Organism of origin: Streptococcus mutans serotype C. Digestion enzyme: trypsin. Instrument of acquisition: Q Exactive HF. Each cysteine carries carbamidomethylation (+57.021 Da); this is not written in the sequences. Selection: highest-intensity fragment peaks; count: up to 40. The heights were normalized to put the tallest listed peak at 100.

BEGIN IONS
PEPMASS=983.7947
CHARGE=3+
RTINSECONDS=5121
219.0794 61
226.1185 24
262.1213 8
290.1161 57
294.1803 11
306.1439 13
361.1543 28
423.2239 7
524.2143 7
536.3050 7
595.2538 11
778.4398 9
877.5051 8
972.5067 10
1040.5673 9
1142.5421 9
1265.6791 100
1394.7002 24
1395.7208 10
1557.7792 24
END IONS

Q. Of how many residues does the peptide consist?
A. Peptide length = 26 residues.

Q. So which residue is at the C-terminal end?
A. Lysine, i.e. K.

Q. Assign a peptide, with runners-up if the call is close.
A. M[Oxidation]AAAYAAFSNGGTYYEPQYVNKIEFK
Probability correct: 99%

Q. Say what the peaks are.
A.
y2+: 294.1803
y3+: 423.2239
y4+: 536.3050
y6+: 778.4398
y7+: 877.5051
y8+: 1040.5673
y10+: 1265.6791
y11+: 1394.7002
y12+: 1557.7792
y19++: 1142.5421
b2+: 219.0794
b3+: 290.1161
b4+: 361.1543
b5+: 524.2143
b6+: 595.2538
b3-CH4SO+: 226.1185
a3+: 262.1213
AAY internal: 306.1439

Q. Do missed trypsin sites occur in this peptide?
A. Number missed: 1, directly after K22.